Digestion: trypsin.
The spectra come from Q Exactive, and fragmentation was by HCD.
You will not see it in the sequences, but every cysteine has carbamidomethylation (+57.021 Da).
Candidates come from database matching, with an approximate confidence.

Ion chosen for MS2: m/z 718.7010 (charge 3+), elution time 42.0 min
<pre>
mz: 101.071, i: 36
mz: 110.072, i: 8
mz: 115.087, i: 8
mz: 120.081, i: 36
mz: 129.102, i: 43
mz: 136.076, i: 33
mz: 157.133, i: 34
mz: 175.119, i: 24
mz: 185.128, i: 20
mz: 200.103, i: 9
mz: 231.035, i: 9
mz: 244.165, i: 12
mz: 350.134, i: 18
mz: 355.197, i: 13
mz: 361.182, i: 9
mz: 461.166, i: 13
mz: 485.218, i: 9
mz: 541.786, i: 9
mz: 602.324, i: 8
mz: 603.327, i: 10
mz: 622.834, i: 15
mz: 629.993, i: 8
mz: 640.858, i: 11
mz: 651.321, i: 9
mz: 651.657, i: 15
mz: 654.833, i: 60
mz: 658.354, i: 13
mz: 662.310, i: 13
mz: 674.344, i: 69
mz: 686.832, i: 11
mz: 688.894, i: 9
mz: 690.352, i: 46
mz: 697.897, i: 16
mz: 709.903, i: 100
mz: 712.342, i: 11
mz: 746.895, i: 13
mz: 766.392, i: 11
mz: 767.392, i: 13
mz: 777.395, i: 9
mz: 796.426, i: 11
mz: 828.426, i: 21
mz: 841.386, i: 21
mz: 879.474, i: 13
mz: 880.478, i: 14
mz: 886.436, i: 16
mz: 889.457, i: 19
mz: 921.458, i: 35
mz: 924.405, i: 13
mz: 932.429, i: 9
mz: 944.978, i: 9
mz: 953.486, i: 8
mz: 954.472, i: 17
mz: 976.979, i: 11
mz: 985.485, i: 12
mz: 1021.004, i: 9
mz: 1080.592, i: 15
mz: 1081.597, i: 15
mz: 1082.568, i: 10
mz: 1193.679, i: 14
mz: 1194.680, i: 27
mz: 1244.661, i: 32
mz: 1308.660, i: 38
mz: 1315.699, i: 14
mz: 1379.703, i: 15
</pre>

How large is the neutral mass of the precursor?
The neutral mass is 2153.081 Da, from (m/z − 1.00728) × 3.

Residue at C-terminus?
Arginine [R].

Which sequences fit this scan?
LAQGEYIAPEKIENIYM(+15.99)R
P(correct): 99%

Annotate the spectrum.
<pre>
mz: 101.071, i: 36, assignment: imm(Q)
mz: 110.072, i: 8, assignment: ?
mz: 115.087, i: 8, assignment: ?
mz: 120.081, i: 36, assignment: ?
mz: 129.102, i: 43, assignment: ?
mz: 136.076, i: 33, assignment: imm(Y)
mz: 157.133, i: 34, assignment: a2
mz: 175.119, i: 24, assignment: y1
mz: 185.128, i: 20, assignment: b2
mz: 200.103, i: 9, assignment: ?
mz: 231.035, i: 9, assignment: ?
mz: 244.165, i: 12, assignment: ?
mz: 350.134, i: 18, assignment: int(GEY)
mz: 355.197, i: 13, assignment: int(PEK)
mz: 361.182, i: 9, assignment: ?
mz: 461.166, i: 13, assignment: ?
mz: 485.218, i: 9, assignment: y3
mz: 541.786, i: 9, assignment: y8++
mz: 602.324, i: 8, assignment: ?
mz: 603.327, i: 10, assignment: ?
mz: 622.834, i: 15, assignment: y10-CH4SO++
mz: 629.993, i: 8, assignment: ?
mz: 640.858, i: 11, assignment: ?
mz: 651.321, i: 9, assignment: ?
mz: 651.657, i: 15, assignment: ?
mz: 654.833, i: 60, assignment: y10++
mz: 658.354, i: 13, assignment: y11-CH4SO++
mz: 662.310, i: 13, assignment: b6
mz: 674.344, i: 69, assignment: ?
mz: 686.832, i: 11, assignment: ?
mz: 688.894, i: 9, assignment: ?
mz: 690.352, i: 46, assignment: y11++
mz: 697.897, i: 16, assignment: ?
mz: 709.903, i: 100, assignment: ?
mz: 712.342, i: 11, assignment: y5
mz: 746.895, i: 13, assignment: y12++
mz: 766.392, i: 11, assignment: ?
mz: 767.392, i: 13, assignment: ?
mz: 777.395, i: 9, assignment: ?
mz: 796.426, i: 11, assignment: y13-CH4SO++
mz: 828.426, i: 21, assignment: y13++
mz: 841.386, i: 21, assignment: y6
mz: 879.474, i: 13, assignment: ?
mz: 880.478, i: 14, assignment: ?
mz: 886.436, i: 16, assignment: ?
mz: 889.457, i: 19, assignment: y15-CH4SO++
mz: 921.458, i: 35, assignment: y15++
mz: 924.405, i: 13, assignment: ?
mz: 932.429, i: 9, assignment: ?
mz: 944.978, i: 9, assignment: ?
mz: 953.486, i: 8, assignment: y16-CH4SO++
mz: 954.472, i: 17, assignment: y7
mz: 976.979, i: 11, assignment: y16-NH3++
mz: 985.485, i: 12, assignment: y16++
mz: 1021.004, i: 9, assignment: y17++
mz: 1080.592, i: 15, assignment: ?
mz: 1081.597, i: 15, assignment: ?
mz: 1082.568, i: 10, assignment: y8
mz: 1193.679, i: 14, assignment: ?
mz: 1194.680, i: 27, assignment: ?
mz: 1244.661, i: 32, assignment: y10-CH4SO
mz: 1308.660, i: 38, assignment: y10
mz: 1315.699, i: 14, assignment: y11-CH4SO
mz: 1379.703, i: 15, assignment: y11
</pre>

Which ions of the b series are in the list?
b2 and b6.

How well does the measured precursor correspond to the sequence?
We calculate m/z 718.7015, so the error is -0.7 ppm.